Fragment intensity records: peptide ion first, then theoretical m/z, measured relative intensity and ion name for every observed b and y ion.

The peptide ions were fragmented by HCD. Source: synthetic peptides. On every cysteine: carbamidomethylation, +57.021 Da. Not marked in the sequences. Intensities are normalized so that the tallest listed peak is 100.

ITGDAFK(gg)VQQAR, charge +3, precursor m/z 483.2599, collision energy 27
175.119 20 y1
215.139 43 b2
246.156 19 y2
301.174 3 y5²⁺
374.215 38 y3
422.243 16 y6²⁺
458.225 5 b5
473.753 6 b8²⁺
495.778 25 y7²⁺
502.273 97 y4
531.296 30 y8²⁺
588.810 16 y9²⁺
601.342 100 y5
605.293 6 b6
617.320 55 y10²⁺
667.844 91 y11²⁺
843.480 50 y6
847.431 6 b7
990.548 18 y7
1061.585 3 y8

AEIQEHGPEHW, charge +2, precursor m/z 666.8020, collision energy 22
201.087 16 b2
205.097 18 y1
314.171 6 b3
342.156 13 y2
442.230 7 b4
510.220 7 y8²⁺
564.757 100 b10²⁺
566.762 41 y9²⁺
568.251 6 y4
571.272 9 b5
625.273 31 y5
708.331 18 b6
762.332 17 y6
765.353 8 b7
891.374 16 y7
991.448 21 b9
1019.433 15 y8
1128.507 26 b10
1132.517 10 y9

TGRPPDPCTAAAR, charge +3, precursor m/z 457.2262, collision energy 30
158.092 3 b3²⁺
159.076 2 b2
175.119 12 y1
206.619 1 b4²⁺
246.156 4 y2
312.659 16 b6²⁺
315.178 15 b3
317.193 17 y3
325.158 2 y6²⁺
361.185 9 b7²⁺
373.684 42 y7²⁺
388.230 32 y4
412.230 4 b4
441.200 12 b8²⁺
489.278 69 y5
491.724 1 b9²⁺
528.251 3 y10²⁺
606.301 18 y11²⁺
624.310 100 b6
634.812 12 y12²⁺
649.309 33 y6
721.363 6 b7
746.361 26 y7
881.393 19 b8
982.441 1 b9

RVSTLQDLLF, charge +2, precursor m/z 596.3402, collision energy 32
166.086 21 y1
256.177 2 b2
279.170 15 y2
343.209 8 b3
400.717 11 b7²⁺
444.257 7 b4
457.259 4 b8²⁺
557.341 17 b5
685.399 8 b6
800.426 100 b7
913.510 60 b8
1026.594 12 b9

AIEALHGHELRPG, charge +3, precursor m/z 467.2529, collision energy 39
173.092 38 y2
185.128 24 b2
314.171 8 b3
329.193 10 y3
354.693 9 y6²⁺
383.204 13 y7²⁺
442.277 42 y4
451.733 71 y8²⁺
508.275 10 y9²⁺
543.794 6 y10²⁺
571.320 26 y5
608.315 9 y11²⁺
708.379 35 y6
765.400 100 y7
902.459 24 y8
1015.543 3 y9

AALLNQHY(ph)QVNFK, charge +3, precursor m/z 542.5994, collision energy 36
143.081 61 b2
147.113 100 y1
254.150 4 y4²⁺
256.166 26 b3
294.181 78 y2
408.224 45 y3
507.293 21 y4
508.223 36 y7²⁺
629.274 70 y9²⁺
635.351 8 y5
685.816 86 y10²⁺
742.358 36 y11²⁺
878.381 39 y6
1015.440 35 y7

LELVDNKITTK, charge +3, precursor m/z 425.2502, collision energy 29
147.113 14 y1
243.134 87 b2
352.719 8 y6²⁺
356.218 16 b3
410.232 15 y7²⁺
455.286 4 b4
459.766 40 y8²⁺
516.308 54 y9²⁺
570.313 4 b5
580.830 14 y10²⁺
590.387 12 y5
684.356 5 b6
704.430 29 y6
819.457 100 y7
918.525 43 y8

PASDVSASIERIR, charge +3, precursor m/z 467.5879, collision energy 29
169.097 19 b2
175.119 5 y1
222.656 3 y3²⁺
256.129 3 b3
371.156 4 b4
444.304 2 y3
466.270 9 y8²⁺
515.804 29 y9²⁺
573.317 14 y10²⁺
616.833 100 y11²⁺
652.352 100 y12²⁺
773.463 1 y6
931.532 1 y8

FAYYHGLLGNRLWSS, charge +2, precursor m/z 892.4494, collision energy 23
219.113 12 b2
379.161 9 y3
382.176 40 b3
492.245 3 y4
545.239 10 b4
620.333 57 y11²⁺
646.830 8 b11²⁺
648.346 10 y5
682.298 59 b5
701.865 34 y12²⁺
703.372 36 b12²⁺
739.320 16 b6
762.389 11 y6
783.397 47 y13²⁺
796.412 89 b13²⁺
818.915 13 y14²⁺
819.411 69 y7
839.928 49 b14²⁺
852.404 35 b7
932.495 38 y8
965.488 37 b8
1022.509 6 b9
1045.579 14 y9
1102.600 100 y10
1239.659 40 y11
1292.653 4 b11
1402.723 8 y12
1405.738 6 b12

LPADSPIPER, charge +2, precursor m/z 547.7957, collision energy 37
175.119 22 y1
211.144 21 b2
282.181 4 b3
304.162 1 y2
306.179 2 y5²⁺
397.208 6 b4
401.214 41 y3
484.240 4 b5
491.254 38 y9²⁺
514.298 7 y4
581.293 5 b6
611.351 84 y5
698.383 100 y6
813.410 68 y7
884.447 80 y8
981.500 21 y9

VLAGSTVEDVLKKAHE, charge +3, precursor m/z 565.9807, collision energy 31
148.060 4 y1
213.160 29 b2
284.197 3 b3
285.119 9 y2
356.156 4 y3
484.251 5 y4
534.788 2 y9²⁺
584.322 4 y10²⁺
612.346 5 y5
634.846 7 y11²⁺
678.362 10 y12²⁺
706.873 28 y13²⁺
725.430 5 y6
742.391 100 y14²⁺
798.933 16 y15²⁺
824.499 3 y7
872.436 1 b9
939.526 4 y8
1068.568 6 y9
1167.637 2 y10

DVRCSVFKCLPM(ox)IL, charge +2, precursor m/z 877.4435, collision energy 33
132.102 5 y1
215.103 9 b2
245.186 15 y2
371.204 11 b3
392.221 10 y3
489.274 100 y4
496.753 1 b8²⁺
576.768 21 b9²⁺
618.266 6 b5
633.310 21 b10²⁺
681.836 9 b11²⁺
717.335 31 b6
755.354 21 b12²⁺
762.389 7 y6
811.896 14 b13²⁺
819.930 16 y13²⁺
864.403 41 b7
890.484 5 y7
992.498 33 b8
1152.529 14 b9
1265.613 44 b10

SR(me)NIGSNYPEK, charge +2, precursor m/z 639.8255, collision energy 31
147.113 26 y1
276.155 8 y2
372.199 4 b3
373.208 88 y3
453.725 4 b8²⁺
502.251 2 b9²⁺
536.271 9 y4
542.305 3 b5
629.337 5 b6
743.379 43 b7
794.368 4 y7
906.443 100 b8
907.452 21 y8
1021.495 5 y9
1132.538 28 b10